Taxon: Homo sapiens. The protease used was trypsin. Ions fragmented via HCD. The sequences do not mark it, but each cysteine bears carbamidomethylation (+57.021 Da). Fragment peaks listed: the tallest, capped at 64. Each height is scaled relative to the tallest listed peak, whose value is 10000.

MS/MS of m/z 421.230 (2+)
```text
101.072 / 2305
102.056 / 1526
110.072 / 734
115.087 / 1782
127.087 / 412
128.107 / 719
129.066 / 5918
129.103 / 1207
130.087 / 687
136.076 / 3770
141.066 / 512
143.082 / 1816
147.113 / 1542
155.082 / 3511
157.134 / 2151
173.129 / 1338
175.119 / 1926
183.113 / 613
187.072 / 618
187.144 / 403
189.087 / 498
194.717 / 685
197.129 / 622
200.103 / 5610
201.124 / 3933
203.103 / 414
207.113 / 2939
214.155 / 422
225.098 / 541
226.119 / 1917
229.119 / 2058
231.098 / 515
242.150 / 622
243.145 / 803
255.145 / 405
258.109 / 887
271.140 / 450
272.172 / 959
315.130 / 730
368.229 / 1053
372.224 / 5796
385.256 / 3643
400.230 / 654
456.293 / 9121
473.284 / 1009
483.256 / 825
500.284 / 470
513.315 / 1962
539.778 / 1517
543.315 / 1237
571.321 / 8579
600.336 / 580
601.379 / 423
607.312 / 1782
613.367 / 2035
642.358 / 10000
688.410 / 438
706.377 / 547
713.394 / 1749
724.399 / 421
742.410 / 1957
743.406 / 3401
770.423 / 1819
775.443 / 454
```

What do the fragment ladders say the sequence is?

The precursor sits at m/z 421.230 with charge 2+, so the neutral mass is 840.445 Da.

y series from the C-terminal end, starting value H2O + H+ (19.018):
y1 175.119: +156.101 = R
y3 385.256: +210.137 = perhaps L/I + P (order unknown)
y4 456.293: +71.037 = A
y5 571.321: +115.028 = D
y6 642.358: +71.037 = A
y7 713.394: +71.036 = A
y8 770.423: +57.029 = G
Taking the last y ion from MH+ leaves 71.03 = A

The b-ion series, read from the N-terminus, with a start of 1.007 (one proton):
b ion 129.066: +128.059 = perhaps Q, or A + G (order unknown)
b ion 200.103: +71.037 = A
b ion 271.140: +71.037 = A

Sequence with mass gaps: AGAADA<gap 210.137>R.

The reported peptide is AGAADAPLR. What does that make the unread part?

210.137: PL, 210.137 by calculation
Calculated mass 840.445 Da; observed 840.445 Da.

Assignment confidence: 0.99
Explained peaks: y6 642.358, y4 456.293, y5 571.321, b2 129.066, b3 200.103, y3 385.256, a2 101.072, y1 175.119, y8 770.423, AA internal 143.082, AA-CO internal 115.087, y7 713.394, y3-NH3 368.229, AAD internal 258.109, a4 243.145, GAAD internal 315.130, AD internal 187.072, b4 271.140